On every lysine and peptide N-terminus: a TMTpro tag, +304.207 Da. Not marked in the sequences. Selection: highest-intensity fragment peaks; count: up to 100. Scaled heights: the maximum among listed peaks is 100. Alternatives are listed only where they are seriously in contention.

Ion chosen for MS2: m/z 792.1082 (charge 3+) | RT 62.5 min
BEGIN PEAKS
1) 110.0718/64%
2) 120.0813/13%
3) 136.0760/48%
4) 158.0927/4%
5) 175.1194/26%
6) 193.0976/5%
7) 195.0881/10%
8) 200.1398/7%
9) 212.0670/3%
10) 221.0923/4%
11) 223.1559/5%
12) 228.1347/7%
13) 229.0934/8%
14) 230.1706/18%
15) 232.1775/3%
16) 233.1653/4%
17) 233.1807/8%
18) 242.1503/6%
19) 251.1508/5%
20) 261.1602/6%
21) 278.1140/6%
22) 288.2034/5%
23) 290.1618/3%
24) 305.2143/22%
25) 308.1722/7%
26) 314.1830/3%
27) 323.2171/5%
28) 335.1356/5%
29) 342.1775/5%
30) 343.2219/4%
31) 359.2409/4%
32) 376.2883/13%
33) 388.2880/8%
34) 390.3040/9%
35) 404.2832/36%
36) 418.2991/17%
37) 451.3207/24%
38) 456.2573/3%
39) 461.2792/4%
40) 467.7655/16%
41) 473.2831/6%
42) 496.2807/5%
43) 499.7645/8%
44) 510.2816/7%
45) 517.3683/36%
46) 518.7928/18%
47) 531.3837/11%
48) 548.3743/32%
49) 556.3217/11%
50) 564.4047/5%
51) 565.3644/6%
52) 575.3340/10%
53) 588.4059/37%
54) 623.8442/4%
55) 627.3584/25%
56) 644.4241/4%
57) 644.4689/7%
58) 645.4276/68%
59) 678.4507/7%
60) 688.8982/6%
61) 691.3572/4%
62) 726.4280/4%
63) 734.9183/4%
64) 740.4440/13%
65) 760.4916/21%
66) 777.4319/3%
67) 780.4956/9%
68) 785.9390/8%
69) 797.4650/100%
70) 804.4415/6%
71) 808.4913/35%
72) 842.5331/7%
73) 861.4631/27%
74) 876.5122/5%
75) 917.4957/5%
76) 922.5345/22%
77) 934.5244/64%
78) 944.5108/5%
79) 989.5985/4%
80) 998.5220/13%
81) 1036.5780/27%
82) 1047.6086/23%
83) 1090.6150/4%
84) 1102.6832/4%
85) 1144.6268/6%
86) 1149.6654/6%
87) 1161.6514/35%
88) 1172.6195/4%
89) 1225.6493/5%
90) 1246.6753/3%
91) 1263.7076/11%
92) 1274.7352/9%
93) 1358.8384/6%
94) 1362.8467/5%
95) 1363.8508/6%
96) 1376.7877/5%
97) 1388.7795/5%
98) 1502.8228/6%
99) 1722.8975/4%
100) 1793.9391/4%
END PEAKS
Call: VLAGYNNLNLHGIAM[+15.9949]NAIR
Conf.: 99%
Mods: oxidation on M15; Theoretical neutral mass: 2373.2912 Da; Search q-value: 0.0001; Precursor neutral mass: 2373.303 Da
Assignments:
110.07,imm. H
136.08,imm. Y
158.09,y_1-NH3
175.12,y_1
193.10,internal-GY-CO
195.09,internal-HG
200.14,internal-NL-CO
221.09,internal-GY
223.16,internal-LH-CO
228.13,internal-NL
229.09,internal-NN
242.15,internal-LAG
251.15,internal-LH
278.11,internal-YN
288.20,y_2
305.21,cleaved tag
308.17,internal-LHG
335.14,internal-GYN
342.18,internal-NNL
359.24,y_3
376.29,a_1
404.28,b_1
456.26,y_4-NH3
467.77,y_9-CH4SO++
473.28,y_4
499.76,y_9++
517.37,b_2
556.32,y_5-CH4SO
588.41,b_3
627.36,y_6-CH4SO
645.43,b_4
691.36,y_6
740.44,y_7-CH4SO
777.43,b_12-NH3++
780.50,a_5
785.94,b_12++
797.47,y_8-CH4SO
804.44,y_7
808.49,b_5
861.46,y_8
922.53,b_6
934.52,y_9-CH4SO
998.52,y_9
1036.58,b_7
1047.61,y_10-CH4SO
1149.67,b_8
1161.65,y_11-CH4SO
1225.65,y_11
1246.68,b_9-NH3
1263.71,b_9
1274.74,y_12-CH4SO
1376.79,b_10
1388.78,y_13-CH4SO
1502.82,y_14-CH4SO
1722.90,y_16-CH4SO
1793.94,y_17-CH4SO

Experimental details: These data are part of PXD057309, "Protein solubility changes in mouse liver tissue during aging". organism=Mus musculus. Sample conditions: run type: fraction series; material: liver; fraction: 15. Digestion: trypsin. MS instrument: Orbitrap Exploris 480 | fragmentation: HCD.